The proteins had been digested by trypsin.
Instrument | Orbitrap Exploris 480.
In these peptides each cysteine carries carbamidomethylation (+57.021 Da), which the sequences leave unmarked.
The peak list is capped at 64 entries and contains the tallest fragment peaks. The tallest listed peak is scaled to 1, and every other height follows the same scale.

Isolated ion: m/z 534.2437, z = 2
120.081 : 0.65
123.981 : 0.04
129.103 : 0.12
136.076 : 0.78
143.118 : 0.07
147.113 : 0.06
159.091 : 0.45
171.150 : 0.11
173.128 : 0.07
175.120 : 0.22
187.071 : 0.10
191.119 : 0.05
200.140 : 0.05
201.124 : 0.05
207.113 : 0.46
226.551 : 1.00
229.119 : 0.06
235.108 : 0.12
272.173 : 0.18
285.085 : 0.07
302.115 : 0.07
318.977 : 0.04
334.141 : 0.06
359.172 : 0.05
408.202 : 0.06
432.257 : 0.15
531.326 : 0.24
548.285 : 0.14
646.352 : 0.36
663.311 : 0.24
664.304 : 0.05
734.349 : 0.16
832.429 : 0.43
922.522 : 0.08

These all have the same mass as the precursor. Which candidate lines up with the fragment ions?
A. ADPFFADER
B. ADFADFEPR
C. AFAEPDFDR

Answer B: ADFADFEPR. Matches among the b and y ions: 2 for A, 7 for B and 1 for C.

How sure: 0.99
Annotated peaks: immonium F 120.081; y1 175.120; b2 187.071; y2 272.173; b3 334.141; y4 548.285; y5 663.311; y6 734.349